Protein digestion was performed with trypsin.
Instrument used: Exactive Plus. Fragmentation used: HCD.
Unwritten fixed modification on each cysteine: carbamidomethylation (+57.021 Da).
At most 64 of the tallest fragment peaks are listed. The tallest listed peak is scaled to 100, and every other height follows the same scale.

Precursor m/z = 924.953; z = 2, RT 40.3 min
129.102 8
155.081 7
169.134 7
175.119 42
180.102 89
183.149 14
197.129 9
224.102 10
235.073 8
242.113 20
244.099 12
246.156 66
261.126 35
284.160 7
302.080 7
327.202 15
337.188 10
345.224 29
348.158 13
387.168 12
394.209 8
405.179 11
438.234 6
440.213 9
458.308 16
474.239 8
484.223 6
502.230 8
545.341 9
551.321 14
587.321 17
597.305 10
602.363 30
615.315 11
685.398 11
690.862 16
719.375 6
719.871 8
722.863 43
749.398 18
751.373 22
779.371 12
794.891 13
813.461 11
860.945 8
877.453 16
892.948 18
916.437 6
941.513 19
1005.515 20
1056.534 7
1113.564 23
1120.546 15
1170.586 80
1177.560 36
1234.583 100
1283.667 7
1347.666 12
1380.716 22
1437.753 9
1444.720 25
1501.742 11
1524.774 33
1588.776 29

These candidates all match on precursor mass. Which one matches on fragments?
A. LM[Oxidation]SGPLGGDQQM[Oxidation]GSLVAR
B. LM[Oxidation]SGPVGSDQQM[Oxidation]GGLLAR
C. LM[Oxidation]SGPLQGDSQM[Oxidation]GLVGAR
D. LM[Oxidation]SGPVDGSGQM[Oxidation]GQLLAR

A = LM[Oxidation]SGPLGGDQQM[Oxidation]GSLVAR. Per candidate, the matched b and y ions number 24 for A, 13 for B, 16 for C and 13 for D.

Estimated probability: 99%
Fragment assignments: 155.081 internal GP | 175.119 y1 | 197.129 b2-CH4SO | 224.102 internal SGP-H2O | 235.073 internal M[Oxidation]S | 242.113 internal SGP | 246.156 y2 | 261.126 b2 | 284.160 b3-CH4SO | 345.224 y3 | 348.158 b3 | 387.168 b4-H2O | 405.179 b4 | 438.234 b5-CH4SO | 440.213 internal PLGGD | 458.308 y4 | 474.239 a5 | 484.223 b5-H2O | 502.230 b5 | 545.341 y5 | 551.321 b6-CH4SO | 587.321 a6 | 597.305 b6-H2O | 602.363 y6 | 615.315 b6 | 685.398 y7-CH4SO | 690.862 y14-CH4SO 2+ | 719.375 y15-CH4SO 2+ | 719.871 y15-CH4SO 2+ isotope | 722.863 y14 2+ | 749.398 y7 | 751.373 y15 2+ | 794.891 y16 2+ | 813.461 y8-CH4SO | 877.453 y8 | 892.948 p-CH4SO 2+ | 916.437 p-NH3 2+ | 941.513 y9-CH4SO | 1005.515 y9 | 1113.564 y11-CH4SO | 1120.546 y10 | 1170.586 y12-CH4SO | 1177.560 y11 | 1234.583 y12 | 1283.667 y13-CH4SO | 1347.666 y13 | 1380.716 y14-CH4SO | 1444.720 y14 | 1501.742 y15 | 1524.774 y16-CH4SO | 1588.776 y16